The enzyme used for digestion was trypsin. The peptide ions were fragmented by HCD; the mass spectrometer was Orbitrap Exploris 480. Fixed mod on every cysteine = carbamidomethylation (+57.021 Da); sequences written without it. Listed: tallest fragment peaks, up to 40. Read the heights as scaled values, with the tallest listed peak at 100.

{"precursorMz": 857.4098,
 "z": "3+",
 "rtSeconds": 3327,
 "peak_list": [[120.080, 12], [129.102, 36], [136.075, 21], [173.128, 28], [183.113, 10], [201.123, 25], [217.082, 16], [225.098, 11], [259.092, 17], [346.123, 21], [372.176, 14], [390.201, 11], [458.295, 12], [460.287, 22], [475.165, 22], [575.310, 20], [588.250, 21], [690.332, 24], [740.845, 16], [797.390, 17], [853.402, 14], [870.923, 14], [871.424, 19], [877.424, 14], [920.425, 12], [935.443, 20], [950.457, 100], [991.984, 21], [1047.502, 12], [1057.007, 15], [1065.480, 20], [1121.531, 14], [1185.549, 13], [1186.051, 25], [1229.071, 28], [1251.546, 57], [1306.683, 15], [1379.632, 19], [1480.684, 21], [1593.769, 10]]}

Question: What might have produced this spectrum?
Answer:
* ISEEEIEFLTKGEDPYDDSVVR (prob. 0.99)

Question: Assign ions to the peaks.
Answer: 950.46 is y_8 | 1251.55 is y_11 | 1229.07 is y_21++ | 173.13 is a_2 | 201.12 is b_2 | 1186.05 is y_20++ iso1 | 690.33 is y_6 | 460.29 is y_4 | 475.17 is int SEEE | 1480.68 is y_13 | 588.25 is b_5 | 346.12 is int SEE | 991.98 is y_17++ | 136.08 is imm Y | 1065.48 is y_9 | 935.44 is y_16++ | 575.31 is y_5 | 1379.63 is y_12 | 871.42 is y_15++ iso1 | 259.09 is int EE | 797.39 is y_14++ | 740.85 is y_13++ | 217.08 is int SE | 870.92 is y_15++ | 372.18 is int EEI | 853.40 is y_7 | 1185.55 is y_20++ | 120.08 is imm F | 1047.50 is y_18-H2O++ | 390.20 is int IEF | 1593.77 is y_14 | 183.11 is b_2-H2O